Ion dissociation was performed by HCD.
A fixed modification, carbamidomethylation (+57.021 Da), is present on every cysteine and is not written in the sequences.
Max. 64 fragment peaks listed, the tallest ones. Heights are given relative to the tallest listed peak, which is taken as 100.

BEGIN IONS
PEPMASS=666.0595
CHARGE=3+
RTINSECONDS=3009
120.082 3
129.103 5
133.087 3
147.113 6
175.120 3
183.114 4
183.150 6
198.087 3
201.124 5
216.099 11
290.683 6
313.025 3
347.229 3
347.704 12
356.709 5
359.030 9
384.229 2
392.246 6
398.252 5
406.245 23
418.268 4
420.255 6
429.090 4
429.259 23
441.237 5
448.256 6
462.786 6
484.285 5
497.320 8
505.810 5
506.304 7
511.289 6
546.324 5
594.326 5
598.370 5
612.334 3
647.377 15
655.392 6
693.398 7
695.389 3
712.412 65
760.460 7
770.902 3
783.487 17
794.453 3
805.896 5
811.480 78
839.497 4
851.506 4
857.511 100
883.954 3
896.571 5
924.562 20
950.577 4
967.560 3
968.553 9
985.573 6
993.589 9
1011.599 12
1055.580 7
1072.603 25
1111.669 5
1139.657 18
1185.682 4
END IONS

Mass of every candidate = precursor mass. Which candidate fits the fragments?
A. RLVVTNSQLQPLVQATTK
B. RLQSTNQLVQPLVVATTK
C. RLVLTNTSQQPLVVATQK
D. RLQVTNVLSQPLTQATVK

Choice D (RLQVTNVLSQPLTQATVK). The matched b and y ions number 9 for A, 2 for B, 3 for C and 23 for D.

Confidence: 0.99
Fragment annotation: 857.51 y8, 811.48 b7, 712.41 b6, 1072.60 y10, 406.25 b7^2, 429.26 y8^2, 924.56 b8, 1139.66 b10, 783.49 a7, 647.38 y6, 1011.60 b9, 347.70 b6-H2O^2, 216.10 int TN, 993.59 b9-H2O, 968.55 y9-NH3, 497.32 b4, 506.30 b9^2, 1055.58 y10-NH3, 760.46 y7, 985.57 y9, 511.29 int PLTQA, 420.26 y8-H2O^2, 290.68 b5-H2O^2, 462.79 b8^2, 147.11 y1, 356.71 b6^2, 484.29 y9-H2O^2, 896.57 a8, 546.32 y5, 129.10 y1-H2O, 201.12 y4-NH3^2, 598.37 b5, 398.25 b3, 839.50 y8-H2O, 1185.68 y11, 418.27 y4, 695.39 b6-NH3, 794.45 b7-NH3, 347.23 y3, 612.33 int PLTQAT, 967.56 y9-H2O, 198.09 int TN-H2O